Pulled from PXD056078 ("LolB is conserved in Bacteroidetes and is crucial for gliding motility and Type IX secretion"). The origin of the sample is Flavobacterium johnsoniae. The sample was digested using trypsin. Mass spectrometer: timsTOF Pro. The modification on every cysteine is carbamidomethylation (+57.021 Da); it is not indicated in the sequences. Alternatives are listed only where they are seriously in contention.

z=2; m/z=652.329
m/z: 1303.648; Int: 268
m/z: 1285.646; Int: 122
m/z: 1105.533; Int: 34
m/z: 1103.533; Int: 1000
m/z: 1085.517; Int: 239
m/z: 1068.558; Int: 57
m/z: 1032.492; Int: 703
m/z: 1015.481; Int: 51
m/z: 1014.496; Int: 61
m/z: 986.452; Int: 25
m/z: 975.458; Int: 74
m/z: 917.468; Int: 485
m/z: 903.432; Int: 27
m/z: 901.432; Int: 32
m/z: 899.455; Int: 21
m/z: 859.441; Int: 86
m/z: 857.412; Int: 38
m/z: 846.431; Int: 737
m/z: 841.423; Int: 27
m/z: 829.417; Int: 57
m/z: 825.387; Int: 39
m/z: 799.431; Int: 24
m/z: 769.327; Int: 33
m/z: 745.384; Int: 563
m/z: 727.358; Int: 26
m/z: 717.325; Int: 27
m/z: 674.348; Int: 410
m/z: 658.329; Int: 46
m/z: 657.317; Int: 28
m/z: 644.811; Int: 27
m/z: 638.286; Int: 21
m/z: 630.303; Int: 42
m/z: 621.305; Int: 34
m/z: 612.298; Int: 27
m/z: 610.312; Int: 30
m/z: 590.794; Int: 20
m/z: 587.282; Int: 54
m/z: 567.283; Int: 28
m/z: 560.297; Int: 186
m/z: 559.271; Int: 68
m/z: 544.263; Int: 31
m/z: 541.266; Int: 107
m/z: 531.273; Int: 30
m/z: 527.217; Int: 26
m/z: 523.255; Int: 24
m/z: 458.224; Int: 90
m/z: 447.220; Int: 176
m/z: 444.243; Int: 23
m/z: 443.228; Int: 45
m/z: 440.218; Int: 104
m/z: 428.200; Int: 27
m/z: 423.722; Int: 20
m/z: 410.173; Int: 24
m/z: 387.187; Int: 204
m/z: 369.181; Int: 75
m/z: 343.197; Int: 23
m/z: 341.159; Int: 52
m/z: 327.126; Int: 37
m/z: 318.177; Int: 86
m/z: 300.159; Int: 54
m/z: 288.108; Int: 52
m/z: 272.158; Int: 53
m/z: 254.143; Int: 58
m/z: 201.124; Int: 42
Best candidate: SLADATANLEGNK
Assignment confidence: 99%
Modified residues: none
Intensity explained: 76%
Bonds covered: 8 of 12
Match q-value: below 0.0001
Precursor neutral mass: 1302.643 Da
Order taken from the database: S1-L2, N8-L9, G11-K13
Identified fragments:
318.177: y3 +GNK
447.220: y4 +E
674.348: y6 +NL
745.384: y7 +A
846.431: y8 +T
423.722: y8²⁺
917.468: y9 +A
1032.492: y10 +D
1103.533: y11 +A
201.124: b2 +SL
272.158: b3 +A
387.187: b4 +D
458.224: b5 +A
559.271: b6 +T
630.303: b7 +A
657.317: y6-NH3
899.455: y9-H2O
1085.517: y11-H2O
369.181: b4-H2O
440.218: b5-H2O
541.266: b6-H2O
612.298: b7-H2O
531.273: a6
1303.648: p